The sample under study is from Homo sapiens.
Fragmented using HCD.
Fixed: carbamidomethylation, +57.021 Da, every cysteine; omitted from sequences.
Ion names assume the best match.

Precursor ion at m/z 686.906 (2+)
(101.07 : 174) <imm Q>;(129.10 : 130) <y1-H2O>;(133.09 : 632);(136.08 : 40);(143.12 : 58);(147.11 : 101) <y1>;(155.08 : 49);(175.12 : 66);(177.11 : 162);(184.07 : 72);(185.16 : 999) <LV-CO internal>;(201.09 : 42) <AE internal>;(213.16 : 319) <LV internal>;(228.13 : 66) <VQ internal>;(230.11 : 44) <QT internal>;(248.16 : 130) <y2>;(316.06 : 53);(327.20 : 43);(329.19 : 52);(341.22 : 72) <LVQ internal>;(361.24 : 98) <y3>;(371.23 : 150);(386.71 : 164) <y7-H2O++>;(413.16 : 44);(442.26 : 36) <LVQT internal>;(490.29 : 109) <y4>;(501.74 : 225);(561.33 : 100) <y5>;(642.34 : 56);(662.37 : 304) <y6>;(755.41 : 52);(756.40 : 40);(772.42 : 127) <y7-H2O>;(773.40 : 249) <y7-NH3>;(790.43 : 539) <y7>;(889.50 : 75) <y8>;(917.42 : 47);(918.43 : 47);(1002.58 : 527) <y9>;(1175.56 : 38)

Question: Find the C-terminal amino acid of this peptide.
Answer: Lysine, written K.

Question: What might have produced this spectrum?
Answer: KNKLVQTAELTK
Estimated confidence: 0.90

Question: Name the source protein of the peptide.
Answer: Glia maturation factor beta (GMFB, P60983), residues 108 to 119.

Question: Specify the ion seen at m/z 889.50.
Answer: m/z 889.50 is due to y8, that is, the last 8 residues (VQTAELTK), charge 1+.

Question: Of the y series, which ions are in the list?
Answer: y1, y2, y3, y4, y5, y6, y7, y8 and y9.